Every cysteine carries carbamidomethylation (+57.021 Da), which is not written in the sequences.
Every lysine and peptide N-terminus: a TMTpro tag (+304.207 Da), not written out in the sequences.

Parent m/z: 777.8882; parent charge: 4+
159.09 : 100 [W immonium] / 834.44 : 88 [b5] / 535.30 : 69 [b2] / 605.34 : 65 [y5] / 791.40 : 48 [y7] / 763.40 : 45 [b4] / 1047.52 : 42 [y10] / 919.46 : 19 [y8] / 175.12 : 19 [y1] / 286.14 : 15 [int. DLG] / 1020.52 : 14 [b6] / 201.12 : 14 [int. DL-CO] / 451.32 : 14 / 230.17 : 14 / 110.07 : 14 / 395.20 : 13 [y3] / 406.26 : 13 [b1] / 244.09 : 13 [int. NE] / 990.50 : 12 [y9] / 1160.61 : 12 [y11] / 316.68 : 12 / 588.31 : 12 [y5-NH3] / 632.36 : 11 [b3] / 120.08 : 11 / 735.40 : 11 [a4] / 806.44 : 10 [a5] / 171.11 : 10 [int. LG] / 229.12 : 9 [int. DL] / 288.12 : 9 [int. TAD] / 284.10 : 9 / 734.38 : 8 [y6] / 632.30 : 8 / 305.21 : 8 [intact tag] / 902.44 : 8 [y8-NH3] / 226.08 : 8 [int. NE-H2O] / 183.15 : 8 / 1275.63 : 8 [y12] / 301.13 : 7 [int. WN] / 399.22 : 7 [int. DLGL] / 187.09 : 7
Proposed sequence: TEPMAWNETADLGLDIGAQGEPLGYR
Confidence in the match: 99%
Modifications: only the fixed ones
Precursor mass error: +1.4 ppm
Intensity explained: 88%
Bonds covered: 16 of 25
From protein: Catenin beta-1 (CTNNB1, P35222)
Protein positions: 685-710
Taxon: Homo sapiens
Observed mass: 3107.524 Da
Residues the ladder does not order: N7-L14, P22-L23, G24-Y25

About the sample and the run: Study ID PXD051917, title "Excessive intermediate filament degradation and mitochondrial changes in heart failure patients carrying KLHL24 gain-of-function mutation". Sample organism: Homo sapiens. The proteins had been digested by trypsin. For these measurements the instrument was Orbitrap Exploris 480 and fragmentation was done by HCD.